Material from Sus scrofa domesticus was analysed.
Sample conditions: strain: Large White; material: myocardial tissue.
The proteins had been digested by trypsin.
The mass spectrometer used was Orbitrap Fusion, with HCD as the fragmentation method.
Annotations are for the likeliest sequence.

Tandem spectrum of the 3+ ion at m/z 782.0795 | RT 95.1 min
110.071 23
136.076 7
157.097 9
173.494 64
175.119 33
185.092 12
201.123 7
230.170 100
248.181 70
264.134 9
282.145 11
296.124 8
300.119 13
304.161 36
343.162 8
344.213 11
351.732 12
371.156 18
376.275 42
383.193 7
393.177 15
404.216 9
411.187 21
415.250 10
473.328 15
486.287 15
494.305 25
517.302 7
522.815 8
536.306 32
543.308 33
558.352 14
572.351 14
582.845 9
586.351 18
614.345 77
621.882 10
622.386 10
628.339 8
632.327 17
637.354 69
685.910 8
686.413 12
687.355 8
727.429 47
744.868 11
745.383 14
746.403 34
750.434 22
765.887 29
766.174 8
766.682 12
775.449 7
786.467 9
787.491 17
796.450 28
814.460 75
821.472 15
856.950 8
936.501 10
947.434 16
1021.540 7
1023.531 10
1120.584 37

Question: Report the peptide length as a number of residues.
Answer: The peptide is 19 residues long.

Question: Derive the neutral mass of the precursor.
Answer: (m/z − 1.00728) × 3 = 2343.217 Da.

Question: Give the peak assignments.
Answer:
- y1, 376.28
- y2, 536.31
- y3, 637.35
- y4, 750.43
- y5, 821.47
- y6, 936.50
- y7, 1023.53
- y8, 1120.58
- y12++, 765.89
- b1, 344.21
- b2, 415.25
- b3, 486.29
- b4, 543.31
- b5, 614.35
- b6, 727.43
- b7, 814.46
- b7-H2O, 796.45
- a5, 586.35
- a7, 786.47
- internal SP-CO, 157.10
- internal SP, 185.09
- internal IS, 201.12
- internal SPP-H2O, 264.13
- internal SPP, 282.15
- internal PSD, 300.12
- internal PSDA, 371.16
- internal PPSE, 411.19
- cleaved tag, 230.17

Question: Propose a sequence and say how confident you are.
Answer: (+229.16)-NAAGAISPPSEPSDAITC(+57.02)K(+229.16)
Match confidence: 99%

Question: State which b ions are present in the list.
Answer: b1, b2, b3, b4, b5, b6 and b7.

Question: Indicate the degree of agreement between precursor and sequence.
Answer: The mass error is +0.9 ppm, as the calculated m/z is 782.0788.

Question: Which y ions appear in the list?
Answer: y1, y2, y3, y4, y5, y6, y7, y8 and y12.